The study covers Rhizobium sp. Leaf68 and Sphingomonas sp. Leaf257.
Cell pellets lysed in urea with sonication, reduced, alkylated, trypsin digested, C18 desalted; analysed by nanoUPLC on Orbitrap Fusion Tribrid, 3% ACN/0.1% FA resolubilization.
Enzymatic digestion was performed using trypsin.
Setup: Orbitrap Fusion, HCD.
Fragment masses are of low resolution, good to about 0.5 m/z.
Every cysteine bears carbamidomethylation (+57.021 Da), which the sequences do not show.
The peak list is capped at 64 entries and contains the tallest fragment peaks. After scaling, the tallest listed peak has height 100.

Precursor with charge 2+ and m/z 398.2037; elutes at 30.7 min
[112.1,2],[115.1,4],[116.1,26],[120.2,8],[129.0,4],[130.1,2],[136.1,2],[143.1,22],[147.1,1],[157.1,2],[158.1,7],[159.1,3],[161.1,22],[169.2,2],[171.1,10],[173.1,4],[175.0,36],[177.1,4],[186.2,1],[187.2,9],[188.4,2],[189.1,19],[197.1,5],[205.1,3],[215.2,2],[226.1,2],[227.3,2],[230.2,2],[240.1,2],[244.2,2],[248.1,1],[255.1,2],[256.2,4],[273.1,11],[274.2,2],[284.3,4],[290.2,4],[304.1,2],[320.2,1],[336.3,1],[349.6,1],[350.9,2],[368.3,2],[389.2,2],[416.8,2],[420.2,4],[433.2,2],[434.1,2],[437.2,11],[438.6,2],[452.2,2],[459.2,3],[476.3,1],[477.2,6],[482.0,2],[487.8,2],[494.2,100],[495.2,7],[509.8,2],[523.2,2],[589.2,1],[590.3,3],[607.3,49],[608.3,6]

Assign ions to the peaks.
175.0 [y1 +R], 290.2 [y2 +D], 437.2 [y3 +F], 494.2 [y4 +G], 607.3 [y5 +I], 189.1 [b2 +ST], 158.1 [y1-NH3], 273.1 [y2-NH3], 420.2 [y3-NH3], 477.2 [y4-NH3], 590.3 [y5-NH3], 171.1 [b2-H2O], 284.3 [b3-H2O], 161.1 [a2], 120.2 [immonium F], 495.2 [y4 M+1], 608.3 [y5 M+1]

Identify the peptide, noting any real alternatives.
1. STIGFDR (0.99)

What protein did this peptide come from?
Hsp20 family protein (HKX05_02980, A0A7Y7QS98, Sphingomonas sanguinis), residues 11 to 17; the same sequence is also encoded elsewhere (other genes: 6).

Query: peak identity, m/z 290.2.
m/z 290.2 is labelled y2, which refers to the last 2 residues (DR), charge 1+.

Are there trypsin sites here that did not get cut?
No.